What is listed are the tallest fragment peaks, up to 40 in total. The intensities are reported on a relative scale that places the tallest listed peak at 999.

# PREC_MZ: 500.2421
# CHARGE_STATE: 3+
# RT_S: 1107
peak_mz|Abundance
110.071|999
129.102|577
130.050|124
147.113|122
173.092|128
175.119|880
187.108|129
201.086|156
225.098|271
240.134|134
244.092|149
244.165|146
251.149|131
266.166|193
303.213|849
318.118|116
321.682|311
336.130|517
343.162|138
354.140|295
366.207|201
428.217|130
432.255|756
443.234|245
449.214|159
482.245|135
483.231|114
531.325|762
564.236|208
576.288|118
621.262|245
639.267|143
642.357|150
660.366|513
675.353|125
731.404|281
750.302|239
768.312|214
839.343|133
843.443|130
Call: ESHLN[Deamidated]GEAEVEKR
Conf.: 0.98
Lower-ranked matches: none in contention
Modified residues: deamidation on N5 | Share of listed intensity explained: 77% | Backbone bonds with an ion: 9 of 12 | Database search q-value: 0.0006 | Source protein: Cell division protein FtsA (ftsA, P0ABH2) | Residues: 388-400 | Precursor neutral mass: 1497.704 Da | Order not fixed by the main ion series: E1-S2, L4-G6
Assignments: y1 +R 175.119; y2 +K 303.213; y3 +E 432.255; y4 +V 531.325; y4(2+) 266.166; y5 +E 660.366; y6 +A 731.404; y6(2+) 366.207; y11(3+) 428.217; b3 +ESH 354.140; b6 +LN[Deamidated]G 639.267; b7 +E 768.312; y5-H2O 642.357; y5-H2O(2+) 321.682; b3-H2O 336.130; b4-H2O 449.214; b5-H2O 564.236; b6-H2O 621.262; b7-H2O 750.302; internal EA-CO 173.092; internal EA 201.086; internal SH 225.098; internal HL 251.149; Imm-H 110.071

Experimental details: The sample was prepared from Escherichia coli. Proteins were digested with trypsin. The peptide ions were fragmented by HCD; the mass spectrometer was Q Exactive.